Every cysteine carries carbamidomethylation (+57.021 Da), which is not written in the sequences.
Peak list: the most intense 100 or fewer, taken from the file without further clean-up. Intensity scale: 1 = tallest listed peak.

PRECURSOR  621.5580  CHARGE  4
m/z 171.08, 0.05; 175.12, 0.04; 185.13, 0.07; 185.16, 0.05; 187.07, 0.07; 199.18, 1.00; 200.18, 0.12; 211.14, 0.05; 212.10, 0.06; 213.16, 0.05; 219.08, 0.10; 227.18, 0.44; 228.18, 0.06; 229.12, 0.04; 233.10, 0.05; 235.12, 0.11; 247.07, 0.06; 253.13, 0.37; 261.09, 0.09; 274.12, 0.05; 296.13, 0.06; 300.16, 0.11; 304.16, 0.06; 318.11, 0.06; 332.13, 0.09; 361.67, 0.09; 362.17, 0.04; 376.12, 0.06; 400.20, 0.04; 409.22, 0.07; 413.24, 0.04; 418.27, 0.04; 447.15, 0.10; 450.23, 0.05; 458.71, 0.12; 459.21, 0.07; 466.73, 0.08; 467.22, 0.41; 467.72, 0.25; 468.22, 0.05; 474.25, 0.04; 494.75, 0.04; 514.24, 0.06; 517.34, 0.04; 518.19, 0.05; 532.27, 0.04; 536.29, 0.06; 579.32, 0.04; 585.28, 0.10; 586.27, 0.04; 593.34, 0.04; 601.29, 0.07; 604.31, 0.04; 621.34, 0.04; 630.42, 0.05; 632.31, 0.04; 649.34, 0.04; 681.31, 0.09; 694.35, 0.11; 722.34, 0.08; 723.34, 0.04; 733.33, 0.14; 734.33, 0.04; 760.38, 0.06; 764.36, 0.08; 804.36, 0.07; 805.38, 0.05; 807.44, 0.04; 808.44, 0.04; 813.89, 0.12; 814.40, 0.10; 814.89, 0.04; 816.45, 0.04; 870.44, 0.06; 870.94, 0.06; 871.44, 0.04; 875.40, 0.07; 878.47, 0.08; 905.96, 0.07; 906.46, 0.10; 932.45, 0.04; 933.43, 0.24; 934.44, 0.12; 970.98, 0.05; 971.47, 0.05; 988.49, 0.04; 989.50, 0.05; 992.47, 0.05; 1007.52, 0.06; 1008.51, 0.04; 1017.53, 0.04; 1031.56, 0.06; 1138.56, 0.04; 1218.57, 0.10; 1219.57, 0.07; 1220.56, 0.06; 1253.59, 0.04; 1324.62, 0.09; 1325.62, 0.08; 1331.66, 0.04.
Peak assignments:
199.18	a2
227.18	b2
467.22	y8^2
253.13	y2
467.72	y8^2 M+1
933.43	y8
458.71	y8-17^2
813.89	y15^2
200.18	a2 M+1
934.44	y8 M+1
235.12	y2-18
300.16	int(LAD)
585.28	y5
1218.57	y11
906.46	y17^2 M+1
814.40	y15^2 M+1
219.08	int(DM-28)
447.15	int(ADME)
332.13	int(MEA)
681.31	int(PNHANF)
261.09	int(ME)
361.67	y6^2
722.34	y6
905.96	y17^2
187.07	int(AD)
185.13	int(LA)
409.22	int(LGTH)
1219.57	y11 M+1
459.21	y8-17^2 M+1
247.07	int(DM)
296.13	int(GTH)
376.12	int(DME)
870.94	y16^2 M+1
318.11	int(ADM)
1220.56	y11 M+2
514.24	y4
212.10	int(PN)
228.18	b2 M+1
870.44	y16^2
805.38	y15-17^2
468.22	y8^2 M+2
233.10	int(ME-28)
604.31	y17^3
362.17	y6^2 M+1
871.44	y16^2 M+2
229.12	int(LD)
723.34	y6 M+1
400.20	y3
814.89	y15^2 M+2
413.24	b4
1331.66	y12
Best candidate: LLADMEALGTHIGLDPNHANFPH (99%)
Elemental formula: C110H167N31O33S | Theoretical neutral mass: 2482.2063 Da | Backbone bonds with an ion: 13 of 22 | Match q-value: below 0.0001 | Protein: ATP synthase epsilon chain (atpC, A1B8P1) | Residues: 126-148 | Observed mass: 2482.203 Da | Order taken from the database: A3-D4, M5-E6, G9-H11, G13-D15, P16-N17, P22-H23

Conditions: The sample derives from Paracoccus denitrificans PD1222. Experimental condition: strain: PD1222; material: cells; time: mid-exponential phase; extract: SDS lysate, tryptic peptides (SP3). Protein digestion was performed with trypsin. The mass spectrometer used for acquisition was Q Exactive.